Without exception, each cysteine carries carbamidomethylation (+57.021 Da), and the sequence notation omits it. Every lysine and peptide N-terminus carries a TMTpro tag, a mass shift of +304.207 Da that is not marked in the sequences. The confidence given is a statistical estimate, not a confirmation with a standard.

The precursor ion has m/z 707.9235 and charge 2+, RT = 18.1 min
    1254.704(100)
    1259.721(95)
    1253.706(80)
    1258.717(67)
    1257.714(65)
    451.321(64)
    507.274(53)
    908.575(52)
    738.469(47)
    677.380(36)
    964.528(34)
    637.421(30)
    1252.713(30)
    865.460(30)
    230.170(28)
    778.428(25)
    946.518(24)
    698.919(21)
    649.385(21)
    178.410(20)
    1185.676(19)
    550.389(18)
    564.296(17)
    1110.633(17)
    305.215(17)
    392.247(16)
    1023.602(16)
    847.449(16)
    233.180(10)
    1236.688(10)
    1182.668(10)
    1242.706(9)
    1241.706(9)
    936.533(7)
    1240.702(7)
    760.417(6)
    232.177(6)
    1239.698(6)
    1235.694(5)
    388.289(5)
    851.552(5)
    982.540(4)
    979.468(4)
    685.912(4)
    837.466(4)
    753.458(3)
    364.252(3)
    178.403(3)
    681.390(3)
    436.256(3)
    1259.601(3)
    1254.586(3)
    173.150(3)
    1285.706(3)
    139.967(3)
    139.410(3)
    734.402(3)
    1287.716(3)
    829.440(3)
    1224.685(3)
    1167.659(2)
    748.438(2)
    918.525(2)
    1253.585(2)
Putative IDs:
1. SDGITSVK (very strong)
Formula: C49[13C]14H109N11[15N]4O20
Theoretical neutral mass: 1413.8324 Da
Precursor error: +0.0 ppm
Intensity explained: 46%
Backbone bonds with an ion: 7 of 7
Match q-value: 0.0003
Source protein: Asparagine synthetase [glutamine-hydrolyzing] (ASNS, P08243)
Protein positions: 471-478
Species: Homo sapiens
Precursor neutral mass: 1413.832 Da
Cleavage: one end was not made by the enzyme
Interpreted peaks: 451.321 y1 | 550.389 y2 | 637.421 y3 | 738.469 y4 | 851.552 y5 | 908.575 y6 | 1023.602 y7 | 392.247 b1 | 507.274 b2 | 564.296 b3 | 677.380 b4 | 778.428 b5 | 865.460 b6 | 964.528 b7 | 760.417 b5-H2O | 847.449 b6-H2O | 946.518 b7-H2O | 364.252 a1 | 649.385 a4 | 837.466 a6 | 936.533 a7 | 698.919 precursor-H2O²⁺ | 305.215 whole tag

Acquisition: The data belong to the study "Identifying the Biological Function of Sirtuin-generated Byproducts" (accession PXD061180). Taxonomy: Homo sapiens. Experimental condition: strain: HCT116; material: cell lysate; extract: soluble fraction after 48-58 °C heat gradient; multiplexed treatments: water control, O-acetyl-ADP-ribose, ADP-ribose, nicotinamide, NAD, AMP (1 mM each). Digested with trypsin. For these measurements the instrument was Orbitrap Fusion Lumos and fragmentation was done by HCD.